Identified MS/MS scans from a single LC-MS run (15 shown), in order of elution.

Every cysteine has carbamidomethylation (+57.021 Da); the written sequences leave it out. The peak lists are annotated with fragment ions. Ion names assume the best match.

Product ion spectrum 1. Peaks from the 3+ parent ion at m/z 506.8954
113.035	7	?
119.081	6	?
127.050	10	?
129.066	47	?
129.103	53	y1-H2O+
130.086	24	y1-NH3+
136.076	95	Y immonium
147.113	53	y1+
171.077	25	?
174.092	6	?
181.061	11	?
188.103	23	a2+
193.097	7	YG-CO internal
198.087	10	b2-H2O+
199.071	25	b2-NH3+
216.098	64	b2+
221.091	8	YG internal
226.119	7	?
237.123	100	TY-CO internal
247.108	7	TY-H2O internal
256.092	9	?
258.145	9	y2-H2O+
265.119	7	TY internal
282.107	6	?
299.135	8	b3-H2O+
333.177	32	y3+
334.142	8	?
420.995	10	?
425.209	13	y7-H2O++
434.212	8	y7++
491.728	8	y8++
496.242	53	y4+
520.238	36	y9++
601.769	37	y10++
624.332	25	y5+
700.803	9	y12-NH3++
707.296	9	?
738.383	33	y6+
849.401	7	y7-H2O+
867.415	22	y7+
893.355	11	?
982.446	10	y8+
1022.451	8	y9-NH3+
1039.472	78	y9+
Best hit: TNTYGDENKYGEK (0.99)
Cleavages seen: 10 of 12

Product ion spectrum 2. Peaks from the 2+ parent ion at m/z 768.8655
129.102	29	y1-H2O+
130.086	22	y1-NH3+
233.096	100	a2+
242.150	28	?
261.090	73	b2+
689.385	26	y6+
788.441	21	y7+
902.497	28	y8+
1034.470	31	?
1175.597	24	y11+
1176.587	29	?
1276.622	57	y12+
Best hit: METGSENVNETVVK (0.90)
Cleavages seen: 5 of 13

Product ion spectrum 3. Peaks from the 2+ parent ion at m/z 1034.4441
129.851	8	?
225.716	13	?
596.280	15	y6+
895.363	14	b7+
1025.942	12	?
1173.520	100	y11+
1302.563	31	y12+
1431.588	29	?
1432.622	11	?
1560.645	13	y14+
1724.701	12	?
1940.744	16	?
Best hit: KSEYEEEPTSEYGSGYGR (0.90)
Cleavages seen: 4 of 17

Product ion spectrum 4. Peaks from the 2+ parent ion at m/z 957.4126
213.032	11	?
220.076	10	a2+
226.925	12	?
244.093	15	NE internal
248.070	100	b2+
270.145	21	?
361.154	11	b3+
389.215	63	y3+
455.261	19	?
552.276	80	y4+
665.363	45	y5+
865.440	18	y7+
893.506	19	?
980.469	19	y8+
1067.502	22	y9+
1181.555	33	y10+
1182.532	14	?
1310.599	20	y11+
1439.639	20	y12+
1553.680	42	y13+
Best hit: SCINEENSDAEIYNQK (0.99)
Cleavages seen: 11 of 15

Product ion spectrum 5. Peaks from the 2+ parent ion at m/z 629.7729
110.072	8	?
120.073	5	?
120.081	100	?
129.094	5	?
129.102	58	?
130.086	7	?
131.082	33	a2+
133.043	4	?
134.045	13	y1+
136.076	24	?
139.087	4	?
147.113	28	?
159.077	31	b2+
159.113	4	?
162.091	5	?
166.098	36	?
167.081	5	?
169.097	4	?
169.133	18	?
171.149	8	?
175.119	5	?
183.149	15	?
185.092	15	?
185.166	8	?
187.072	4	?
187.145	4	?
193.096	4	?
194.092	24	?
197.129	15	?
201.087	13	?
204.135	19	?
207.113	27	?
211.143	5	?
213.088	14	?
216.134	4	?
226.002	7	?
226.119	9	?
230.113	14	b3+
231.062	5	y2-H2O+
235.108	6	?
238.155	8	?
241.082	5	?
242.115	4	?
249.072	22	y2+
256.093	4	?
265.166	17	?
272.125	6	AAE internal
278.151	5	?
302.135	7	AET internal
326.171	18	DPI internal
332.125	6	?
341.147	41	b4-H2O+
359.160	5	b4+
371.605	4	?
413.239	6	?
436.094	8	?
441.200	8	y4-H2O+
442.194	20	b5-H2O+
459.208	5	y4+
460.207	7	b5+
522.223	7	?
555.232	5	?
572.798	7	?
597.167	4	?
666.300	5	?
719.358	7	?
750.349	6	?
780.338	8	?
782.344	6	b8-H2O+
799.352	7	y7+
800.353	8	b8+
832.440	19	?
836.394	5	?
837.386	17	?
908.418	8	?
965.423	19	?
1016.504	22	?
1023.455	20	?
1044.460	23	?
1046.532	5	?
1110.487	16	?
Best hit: SAAETPQDPIDD (0.99)
Cleavages seen: 7 of 11

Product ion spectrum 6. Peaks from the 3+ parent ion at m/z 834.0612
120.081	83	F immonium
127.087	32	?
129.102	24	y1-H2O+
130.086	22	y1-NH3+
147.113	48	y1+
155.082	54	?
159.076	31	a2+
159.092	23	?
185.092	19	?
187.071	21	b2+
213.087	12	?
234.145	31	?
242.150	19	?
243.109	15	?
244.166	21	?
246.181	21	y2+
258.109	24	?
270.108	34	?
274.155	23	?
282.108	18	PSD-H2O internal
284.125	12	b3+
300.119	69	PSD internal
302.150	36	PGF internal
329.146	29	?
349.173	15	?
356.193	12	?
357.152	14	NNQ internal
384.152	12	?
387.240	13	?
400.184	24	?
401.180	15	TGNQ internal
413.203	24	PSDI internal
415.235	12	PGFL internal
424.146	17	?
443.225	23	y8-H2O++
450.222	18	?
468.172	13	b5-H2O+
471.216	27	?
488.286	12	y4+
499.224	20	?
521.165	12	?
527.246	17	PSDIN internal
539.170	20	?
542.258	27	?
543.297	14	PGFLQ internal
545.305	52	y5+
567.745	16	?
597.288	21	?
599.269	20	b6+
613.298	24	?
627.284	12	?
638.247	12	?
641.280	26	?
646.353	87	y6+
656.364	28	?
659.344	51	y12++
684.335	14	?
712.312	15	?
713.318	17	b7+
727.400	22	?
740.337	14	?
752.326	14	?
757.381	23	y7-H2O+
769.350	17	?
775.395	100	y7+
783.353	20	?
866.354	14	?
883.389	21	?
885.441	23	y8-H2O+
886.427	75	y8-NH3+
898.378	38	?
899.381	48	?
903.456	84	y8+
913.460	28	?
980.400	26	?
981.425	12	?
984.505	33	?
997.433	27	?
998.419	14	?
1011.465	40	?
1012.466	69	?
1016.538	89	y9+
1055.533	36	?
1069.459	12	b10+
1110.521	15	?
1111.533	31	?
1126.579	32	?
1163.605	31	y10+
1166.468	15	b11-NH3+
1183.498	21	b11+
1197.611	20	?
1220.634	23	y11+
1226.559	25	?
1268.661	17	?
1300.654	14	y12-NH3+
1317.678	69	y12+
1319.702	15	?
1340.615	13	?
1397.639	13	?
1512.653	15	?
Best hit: DAPSDINNQNNPGFLQETGNQVK (0.99)
Cleavages seen: 16 of 22

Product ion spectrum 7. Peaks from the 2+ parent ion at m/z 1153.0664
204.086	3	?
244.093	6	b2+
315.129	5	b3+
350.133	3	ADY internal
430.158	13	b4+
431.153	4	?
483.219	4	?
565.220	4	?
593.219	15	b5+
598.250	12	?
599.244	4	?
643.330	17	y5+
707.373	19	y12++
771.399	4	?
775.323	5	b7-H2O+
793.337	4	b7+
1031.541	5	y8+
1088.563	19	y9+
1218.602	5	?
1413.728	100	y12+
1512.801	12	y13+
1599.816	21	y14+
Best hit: DQADYISVPVEGPYKPAHYR (0.99)
Cleavages seen: 10 of 19

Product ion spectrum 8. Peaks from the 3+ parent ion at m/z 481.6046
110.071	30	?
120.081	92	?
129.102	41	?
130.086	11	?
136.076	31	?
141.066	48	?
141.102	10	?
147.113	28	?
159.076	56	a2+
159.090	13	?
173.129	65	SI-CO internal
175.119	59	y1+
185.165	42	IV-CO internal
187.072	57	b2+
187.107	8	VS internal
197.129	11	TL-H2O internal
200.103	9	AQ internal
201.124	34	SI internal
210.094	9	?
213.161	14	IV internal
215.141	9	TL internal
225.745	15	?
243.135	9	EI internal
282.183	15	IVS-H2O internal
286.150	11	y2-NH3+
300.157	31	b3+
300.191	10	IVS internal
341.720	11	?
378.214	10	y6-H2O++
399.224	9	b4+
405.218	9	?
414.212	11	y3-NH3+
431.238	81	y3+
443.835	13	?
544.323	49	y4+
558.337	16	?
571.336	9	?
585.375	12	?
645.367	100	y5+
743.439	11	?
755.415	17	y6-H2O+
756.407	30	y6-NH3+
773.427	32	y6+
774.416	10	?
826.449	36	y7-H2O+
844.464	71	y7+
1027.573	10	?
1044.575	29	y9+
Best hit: GEIVSIAQTLQQR (0.99)
Cleavages seen: 9 of 12

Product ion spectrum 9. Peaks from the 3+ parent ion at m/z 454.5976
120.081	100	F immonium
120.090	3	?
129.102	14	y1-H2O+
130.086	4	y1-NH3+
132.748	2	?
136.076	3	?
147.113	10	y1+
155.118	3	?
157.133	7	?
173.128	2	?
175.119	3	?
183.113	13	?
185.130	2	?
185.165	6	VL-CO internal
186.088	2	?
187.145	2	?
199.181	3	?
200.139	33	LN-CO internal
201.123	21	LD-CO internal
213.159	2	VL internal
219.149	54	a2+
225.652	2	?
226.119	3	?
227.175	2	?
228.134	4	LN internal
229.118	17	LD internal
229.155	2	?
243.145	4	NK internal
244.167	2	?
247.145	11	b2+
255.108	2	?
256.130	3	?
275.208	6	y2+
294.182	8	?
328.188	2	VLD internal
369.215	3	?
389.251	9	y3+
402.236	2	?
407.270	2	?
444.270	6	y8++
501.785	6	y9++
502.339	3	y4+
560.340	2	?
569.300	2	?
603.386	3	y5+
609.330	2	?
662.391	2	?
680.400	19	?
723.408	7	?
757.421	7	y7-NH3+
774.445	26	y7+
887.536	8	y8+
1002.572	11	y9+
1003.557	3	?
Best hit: FVLDIGNTLNKK (0.99)
Cleavages seen: 9 of 11

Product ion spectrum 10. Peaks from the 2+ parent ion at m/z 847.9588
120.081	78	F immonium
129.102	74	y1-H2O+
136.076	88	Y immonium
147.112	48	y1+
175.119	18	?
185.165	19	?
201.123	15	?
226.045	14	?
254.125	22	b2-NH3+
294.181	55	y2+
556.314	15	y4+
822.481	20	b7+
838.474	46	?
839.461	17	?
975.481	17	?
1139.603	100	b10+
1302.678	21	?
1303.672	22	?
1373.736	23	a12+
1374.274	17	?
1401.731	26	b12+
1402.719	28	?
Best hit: NRPIIIDSTEYVFK (0.90)
Cleavages seen: 4 of 13

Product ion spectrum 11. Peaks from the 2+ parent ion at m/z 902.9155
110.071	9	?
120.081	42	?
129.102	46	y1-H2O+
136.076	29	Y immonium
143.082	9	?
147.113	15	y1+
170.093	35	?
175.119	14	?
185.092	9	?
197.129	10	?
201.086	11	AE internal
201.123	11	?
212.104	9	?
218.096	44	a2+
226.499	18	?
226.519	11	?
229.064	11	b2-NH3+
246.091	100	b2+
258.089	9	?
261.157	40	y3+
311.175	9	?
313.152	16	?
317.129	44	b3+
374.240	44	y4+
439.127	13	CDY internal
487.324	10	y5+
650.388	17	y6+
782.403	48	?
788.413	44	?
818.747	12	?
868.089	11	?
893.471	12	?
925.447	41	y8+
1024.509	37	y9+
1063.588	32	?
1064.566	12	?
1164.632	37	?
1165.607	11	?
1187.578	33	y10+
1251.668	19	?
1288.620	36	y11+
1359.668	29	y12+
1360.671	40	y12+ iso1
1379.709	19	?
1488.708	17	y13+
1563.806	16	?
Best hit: NMAEATYVCDYILGGK (0.99)
Cleavages seen: 12 of 15

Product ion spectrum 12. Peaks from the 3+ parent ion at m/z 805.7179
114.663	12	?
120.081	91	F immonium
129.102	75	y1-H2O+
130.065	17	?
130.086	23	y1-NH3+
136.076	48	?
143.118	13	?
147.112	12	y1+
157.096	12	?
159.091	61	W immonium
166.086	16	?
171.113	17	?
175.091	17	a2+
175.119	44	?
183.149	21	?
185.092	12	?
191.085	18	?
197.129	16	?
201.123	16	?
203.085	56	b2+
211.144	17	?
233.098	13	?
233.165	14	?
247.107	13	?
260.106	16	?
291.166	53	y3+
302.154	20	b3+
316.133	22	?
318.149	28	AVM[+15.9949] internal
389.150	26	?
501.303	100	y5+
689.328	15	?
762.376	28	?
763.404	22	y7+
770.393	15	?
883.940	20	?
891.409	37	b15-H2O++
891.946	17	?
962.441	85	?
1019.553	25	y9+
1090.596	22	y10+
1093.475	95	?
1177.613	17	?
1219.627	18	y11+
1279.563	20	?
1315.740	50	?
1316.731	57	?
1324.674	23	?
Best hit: MAVM[+15.9949]SVWM[+15.9949]EVEAQKFDPIGSK (0.90)
Cleavages seen: 9 of 20

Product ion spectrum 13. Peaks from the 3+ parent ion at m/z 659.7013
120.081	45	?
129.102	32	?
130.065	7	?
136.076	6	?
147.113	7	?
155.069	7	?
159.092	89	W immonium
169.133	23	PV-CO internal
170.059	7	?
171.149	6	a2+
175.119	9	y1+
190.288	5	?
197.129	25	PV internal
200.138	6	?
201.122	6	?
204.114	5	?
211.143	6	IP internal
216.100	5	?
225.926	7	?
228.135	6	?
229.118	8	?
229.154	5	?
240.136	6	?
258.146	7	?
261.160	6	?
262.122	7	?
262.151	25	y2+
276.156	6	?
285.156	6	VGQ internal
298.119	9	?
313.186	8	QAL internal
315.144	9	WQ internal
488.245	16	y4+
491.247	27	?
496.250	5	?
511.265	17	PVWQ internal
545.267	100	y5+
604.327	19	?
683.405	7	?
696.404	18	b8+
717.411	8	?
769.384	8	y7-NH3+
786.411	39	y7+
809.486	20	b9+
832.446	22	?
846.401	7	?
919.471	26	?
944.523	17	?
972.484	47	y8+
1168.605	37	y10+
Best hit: VVGQALAGIPVWQLGPESR (0.90)
Cleavages seen: 8 of 18

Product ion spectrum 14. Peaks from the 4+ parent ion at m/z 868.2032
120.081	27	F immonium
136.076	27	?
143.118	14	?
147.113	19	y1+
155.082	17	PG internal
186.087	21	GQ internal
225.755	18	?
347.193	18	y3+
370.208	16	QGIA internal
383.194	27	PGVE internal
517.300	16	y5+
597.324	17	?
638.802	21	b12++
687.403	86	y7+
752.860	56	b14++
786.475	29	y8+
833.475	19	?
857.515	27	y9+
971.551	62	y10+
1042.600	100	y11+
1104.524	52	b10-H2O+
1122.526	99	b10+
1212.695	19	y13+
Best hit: IPGHPENFETPGVEVTTGPLGQGIANAVGLAVAEK (0.90)
Cleavages seen: 12 of 34

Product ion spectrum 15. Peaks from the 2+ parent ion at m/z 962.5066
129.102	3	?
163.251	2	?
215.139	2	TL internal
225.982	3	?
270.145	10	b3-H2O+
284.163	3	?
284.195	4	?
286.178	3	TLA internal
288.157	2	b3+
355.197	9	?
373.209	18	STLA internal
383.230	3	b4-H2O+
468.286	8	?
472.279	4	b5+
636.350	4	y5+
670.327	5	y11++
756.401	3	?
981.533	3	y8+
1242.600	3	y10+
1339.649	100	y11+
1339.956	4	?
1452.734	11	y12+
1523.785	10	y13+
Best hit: VSTLALPCTTMLSNLFR (0.90)
Cleavages seen: 7 of 16

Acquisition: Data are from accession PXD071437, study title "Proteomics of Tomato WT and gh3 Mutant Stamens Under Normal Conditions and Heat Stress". Sample: Solanum lycopersicum. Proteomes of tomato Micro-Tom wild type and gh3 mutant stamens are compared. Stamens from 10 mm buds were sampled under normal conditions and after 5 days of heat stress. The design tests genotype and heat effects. Stamens ground, lysed in SDT buffer, FASP tryptic digestion, nano-UPLC coupled to Q Exactive Plus orbitrap mass spectrometer. Sample details: strain: Micro-Tom; material: stamens from 10 mm floral buds. The protease used was trypsin.